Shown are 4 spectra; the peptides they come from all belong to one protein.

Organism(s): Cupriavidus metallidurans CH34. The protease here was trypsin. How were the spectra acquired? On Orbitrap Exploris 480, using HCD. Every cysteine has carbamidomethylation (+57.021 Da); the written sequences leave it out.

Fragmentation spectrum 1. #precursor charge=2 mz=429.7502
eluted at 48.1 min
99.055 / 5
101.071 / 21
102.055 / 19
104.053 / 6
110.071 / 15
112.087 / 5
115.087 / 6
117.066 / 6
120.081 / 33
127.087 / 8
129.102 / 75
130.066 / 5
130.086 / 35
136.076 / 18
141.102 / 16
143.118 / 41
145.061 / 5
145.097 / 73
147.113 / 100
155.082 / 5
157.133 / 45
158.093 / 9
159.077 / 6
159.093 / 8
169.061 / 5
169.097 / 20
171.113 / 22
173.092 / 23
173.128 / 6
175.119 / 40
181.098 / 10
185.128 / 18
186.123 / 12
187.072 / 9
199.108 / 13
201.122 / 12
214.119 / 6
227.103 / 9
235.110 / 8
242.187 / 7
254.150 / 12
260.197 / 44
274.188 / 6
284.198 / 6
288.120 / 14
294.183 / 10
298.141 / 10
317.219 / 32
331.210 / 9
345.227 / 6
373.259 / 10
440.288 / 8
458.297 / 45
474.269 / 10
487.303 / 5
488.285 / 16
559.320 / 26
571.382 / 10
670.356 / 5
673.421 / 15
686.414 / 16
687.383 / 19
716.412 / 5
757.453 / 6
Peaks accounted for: 129.102 (y1-H2O), 130.086 (y1-NH3), 145.097 (a2), 147.113 (y1), 155.082 (b2-H2O), 173.092 (b2), 242.187 (y2-H2O), 260.197 (y2), 288.120 (b3), 440.288 (y4-H2O), 458.297 (y4), 571.382 (y5), 686.414 (y6), 757.453 (y7)
Rank 1: TADIPTLK
Certainty: 99%

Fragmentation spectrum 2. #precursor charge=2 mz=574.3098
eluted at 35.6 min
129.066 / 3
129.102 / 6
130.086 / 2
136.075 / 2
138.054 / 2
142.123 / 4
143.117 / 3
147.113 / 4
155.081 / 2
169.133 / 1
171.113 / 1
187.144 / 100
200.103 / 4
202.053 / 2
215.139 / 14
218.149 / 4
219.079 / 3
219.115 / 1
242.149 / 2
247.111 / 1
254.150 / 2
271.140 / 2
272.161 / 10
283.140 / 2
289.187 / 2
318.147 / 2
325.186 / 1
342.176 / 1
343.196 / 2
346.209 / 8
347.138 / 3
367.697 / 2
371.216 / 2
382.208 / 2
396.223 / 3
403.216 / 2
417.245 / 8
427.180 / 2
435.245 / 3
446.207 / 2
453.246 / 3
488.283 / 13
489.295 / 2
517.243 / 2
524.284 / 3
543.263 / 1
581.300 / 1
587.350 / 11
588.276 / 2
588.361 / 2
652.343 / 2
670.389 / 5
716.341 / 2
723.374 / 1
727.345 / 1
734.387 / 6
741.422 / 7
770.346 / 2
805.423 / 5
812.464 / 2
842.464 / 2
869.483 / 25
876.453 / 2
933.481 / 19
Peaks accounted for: 129.066 (int. GA), 129.102 (y1-H2O), 130.086 (y1-NH3), 143.117 (int. IG-CO), 147.113 (y1), 171.113 (int. IG), 187.144 (a2), 200.103 (int. GAA), 215.139 (b2), 218.149 (y2), 219.079 (int. AM[Oxidation]), 219.115 (int. M[Oxidation]V-CO), 242.149 (int. IGA), 247.111 (int. M[Oxidation]V), 254.150 (b3-H2O), 271.140 (int. AAGA), 272.161 (b3), 289.187 (y3), 318.147 (int. AM[Oxidation]V), 325.186 (b4-H2O), 343.196 (b4), 346.209 (y4), 347.138 (int. GAAM[Oxidation]), 367.697 (y8(2+)), 371.216 (y9-CH4SO(2+)), 396.223 (b5-H2O), 403.216 (y9(2+)), 417.245 (y5), 488.283 (y6), 543.263 (b6-H2O), 587.350 (y7), 670.389 (y8-CH4SO), 734.387 (y8), 741.422 (y9-CH4SO), 805.423 (y9), 812.464 (y10-CH4SO), 869.483 (y11-CH4SO), 876.453 (y10), 933.481 (y11)
Rank 1: TIGAAM[Oxidation]VAAGAAK
Certainty: 99%

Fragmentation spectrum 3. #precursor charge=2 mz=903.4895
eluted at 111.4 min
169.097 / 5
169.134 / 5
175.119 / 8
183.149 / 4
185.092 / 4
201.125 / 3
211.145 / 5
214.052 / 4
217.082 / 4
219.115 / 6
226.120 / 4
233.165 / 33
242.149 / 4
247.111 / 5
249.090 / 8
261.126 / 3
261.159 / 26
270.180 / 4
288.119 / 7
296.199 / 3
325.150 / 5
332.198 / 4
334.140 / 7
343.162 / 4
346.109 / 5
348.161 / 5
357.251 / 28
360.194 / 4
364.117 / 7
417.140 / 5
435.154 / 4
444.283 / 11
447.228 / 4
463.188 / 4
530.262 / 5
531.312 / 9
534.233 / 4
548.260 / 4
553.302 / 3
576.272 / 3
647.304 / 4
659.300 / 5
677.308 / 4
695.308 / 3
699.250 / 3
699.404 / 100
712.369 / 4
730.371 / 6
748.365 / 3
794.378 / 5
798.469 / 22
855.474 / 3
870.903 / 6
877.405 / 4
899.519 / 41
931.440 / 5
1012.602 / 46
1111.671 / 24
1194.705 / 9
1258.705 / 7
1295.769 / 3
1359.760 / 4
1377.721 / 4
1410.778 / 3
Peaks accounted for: 169.097 (int. PA), 183.149 (int. PI-CO), 185.092 (int. SP), 201.125 (int. TV), 211.145 (int. PI), 217.082 (int. DT), 219.115 (int. FA), 233.165 (a2), 247.111 (int. M[Oxidation]V), 249.090 (int. TM[Oxidation]), 261.159 (b2), 288.119 (int. ADT), 332.198 (b3), 334.140 (int. FAD), 343.162 (int. PASS), 346.109 (int. DTM[Oxidation]-H2O), 348.161 (int. TM[Oxidation]V), 357.251 (y3), 360.194 (int. M[Oxidation]VL), 364.117 (int. DTM[Oxidation]), 435.154 (int. ADTM[Oxidation]), 444.283 (y4), 447.228 (b4), 463.188 (int. DTM[Oxidation]V), 530.262 (b5-H2O), 531.312 (y5), 553.302 (int. PASSPI), 677.308 (b6-H2O), 695.308 (b6), 699.404 (y7), 794.378 (b7), 798.469 (y8), 899.519 (y9), 1012.602 (y10), 1111.671 (y11), 1194.705 (y12-CH4SO), 1258.705 (y12), 1359.760 (y13), 1410.778 (y14-CH4SO)
Rank 1: LFADTM[Oxidation]VLTVPASSPIK
Certainty: 99%

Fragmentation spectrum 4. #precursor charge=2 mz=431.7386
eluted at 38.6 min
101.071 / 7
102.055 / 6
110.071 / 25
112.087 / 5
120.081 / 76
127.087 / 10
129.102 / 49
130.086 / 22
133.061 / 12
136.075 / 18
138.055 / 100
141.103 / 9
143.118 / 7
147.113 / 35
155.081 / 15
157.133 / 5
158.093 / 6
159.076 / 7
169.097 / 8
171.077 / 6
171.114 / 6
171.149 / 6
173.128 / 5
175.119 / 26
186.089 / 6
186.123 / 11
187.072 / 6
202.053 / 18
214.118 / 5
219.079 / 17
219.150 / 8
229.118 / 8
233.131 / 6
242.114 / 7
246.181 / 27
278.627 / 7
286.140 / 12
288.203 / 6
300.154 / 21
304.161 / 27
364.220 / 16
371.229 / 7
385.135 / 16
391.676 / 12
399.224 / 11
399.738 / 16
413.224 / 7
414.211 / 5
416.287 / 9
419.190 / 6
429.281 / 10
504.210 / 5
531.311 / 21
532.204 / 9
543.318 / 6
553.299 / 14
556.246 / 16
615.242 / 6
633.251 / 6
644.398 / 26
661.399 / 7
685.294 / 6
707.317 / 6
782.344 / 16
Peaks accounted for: 129.102 (y1-H2O), 130.086 (y1-NH3), 147.113 (y1), 155.081 (b2-CH4SO), 219.079 (b2), 246.181 (y2), 399.738 (parent-CH4SO(2+)), 416.287 (y4), 531.311 (y5), 553.299 (b6-CH4SO), 644.398 (y6)
Rank 1: AM[Oxidation]IDAVVK
Certainty: 99%

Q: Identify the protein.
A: Periplasmic tricarboxylate binding receptor (TctC) (tctC, Q1LHF5).

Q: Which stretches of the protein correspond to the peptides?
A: TIGAAMVAAGAAK (51-63), LFADTMVLTVPASSPIK (122-138), TADIPTLK (233-240), AMIDAVVK (267-274).

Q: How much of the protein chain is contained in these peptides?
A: Out of 322 residues, 46; that is 14%.